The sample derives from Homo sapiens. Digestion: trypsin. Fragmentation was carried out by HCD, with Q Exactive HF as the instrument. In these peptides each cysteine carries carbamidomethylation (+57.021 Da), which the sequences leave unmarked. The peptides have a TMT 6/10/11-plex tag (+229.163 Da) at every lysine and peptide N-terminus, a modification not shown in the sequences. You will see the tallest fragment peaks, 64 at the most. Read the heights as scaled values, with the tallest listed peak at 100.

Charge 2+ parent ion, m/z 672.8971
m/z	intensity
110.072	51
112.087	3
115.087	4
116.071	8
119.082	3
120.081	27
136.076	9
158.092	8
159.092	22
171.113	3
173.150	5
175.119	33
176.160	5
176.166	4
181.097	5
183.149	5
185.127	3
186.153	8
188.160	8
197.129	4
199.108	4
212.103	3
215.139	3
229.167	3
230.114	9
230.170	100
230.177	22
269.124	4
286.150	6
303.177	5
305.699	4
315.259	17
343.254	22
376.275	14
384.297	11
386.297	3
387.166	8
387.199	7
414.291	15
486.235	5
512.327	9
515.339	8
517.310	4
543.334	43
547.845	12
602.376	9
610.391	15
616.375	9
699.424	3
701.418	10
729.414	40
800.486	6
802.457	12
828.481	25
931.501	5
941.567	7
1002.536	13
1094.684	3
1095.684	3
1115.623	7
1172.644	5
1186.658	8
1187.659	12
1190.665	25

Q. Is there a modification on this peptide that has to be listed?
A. None to report.

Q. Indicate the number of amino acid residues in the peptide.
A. Length: 9 residues.

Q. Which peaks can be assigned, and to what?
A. 175.12 (y1 +R), 303.18 (y2 +Q), 517.31 (y4 +LT), 616.38 (y5 +V), 802.46 (y6 +W), 931.50 (y7 +E), 1002.54 (y8 +A), 343.25 (b1 +L), 414.29 (b2 +A), 543.33 (b3 +E), 729.41 (b4 +W), 828.48 (b5 +V), 941.57 (b6 +L), 158.09 (y1-NH3), 286.15 (y2-NH3), 387.20 (y3-NH3), 315.26 (a1), 386.30 (a2), 515.34 (a3), 701.42 (a4), 800.49 (a5), 387.17 (AEW internal), 486.24 (AEWV internal), 112.09 (imm R-NH3), 159.09 (imm W), 230.17 (tag ion)

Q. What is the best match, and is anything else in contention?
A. LAEWVLTQR
Estimated confidence: 99%

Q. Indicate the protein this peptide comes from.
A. Pogo transposable element with ZNF domain (POGZ, Q7Z3K3), residues 1031 to 1039.